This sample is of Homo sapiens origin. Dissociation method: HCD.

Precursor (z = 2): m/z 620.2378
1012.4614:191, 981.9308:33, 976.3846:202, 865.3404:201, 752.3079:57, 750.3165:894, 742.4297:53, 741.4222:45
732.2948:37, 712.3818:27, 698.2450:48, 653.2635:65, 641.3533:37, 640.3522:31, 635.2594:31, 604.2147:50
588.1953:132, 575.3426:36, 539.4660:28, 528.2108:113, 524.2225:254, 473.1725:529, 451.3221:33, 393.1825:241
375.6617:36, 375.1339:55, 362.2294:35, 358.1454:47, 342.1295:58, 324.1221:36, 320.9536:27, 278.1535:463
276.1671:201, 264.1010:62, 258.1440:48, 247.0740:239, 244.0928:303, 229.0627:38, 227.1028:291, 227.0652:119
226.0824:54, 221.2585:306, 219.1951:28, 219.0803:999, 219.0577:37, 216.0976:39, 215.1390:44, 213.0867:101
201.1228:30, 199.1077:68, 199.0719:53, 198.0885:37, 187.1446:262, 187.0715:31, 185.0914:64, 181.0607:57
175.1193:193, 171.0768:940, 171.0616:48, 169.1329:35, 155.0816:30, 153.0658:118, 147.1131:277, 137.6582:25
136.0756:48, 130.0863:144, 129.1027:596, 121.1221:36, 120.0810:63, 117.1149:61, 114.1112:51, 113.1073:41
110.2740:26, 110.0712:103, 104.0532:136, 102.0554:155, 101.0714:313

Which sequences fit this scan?
N[Deamidated]MQDPEMDMK, 99%

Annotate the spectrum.
imm. Q	101.0714
imm. E	102.0554
imm. M	104.0532
y1-H2O+	129.1027
y1-NH3+	130.0863
y1+	147.1131
a2+	219.0803
b2-H2O+	229.0627
b2+	247.0740
y2+	278.1535
internal-DPE-H2O	324.1221
internal-DPE	342.1295
internal-PEM	358.1454
b3+	375.1339
y6++	375.6617
y3+	393.1825
internal-DPEM	473.1725
y4+	524.2225
internal-PEMDM	604.2147
y5-H2O+	635.2594
y5+	653.2635
b6-H2O+	698.2450
y6+	750.3165
y7+	865.3404
y8-NH3+	976.3846

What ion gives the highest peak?
m/z 219.0803 is assigned as a2+, that is, the first 2 residues (NM), charge 1+, minus CO.

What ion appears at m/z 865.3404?
Ion: y7+. m/z: 865.3404. Corresponds to the last 7 residues (DPEMDMK), charge 1+.

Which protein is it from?
NADH dehydrogenase [ubiquinone] iron-sulfur protein 8, mitochondrial (NDUFS8, O00217), residues 40 to 49.

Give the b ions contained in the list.
b2 and b3.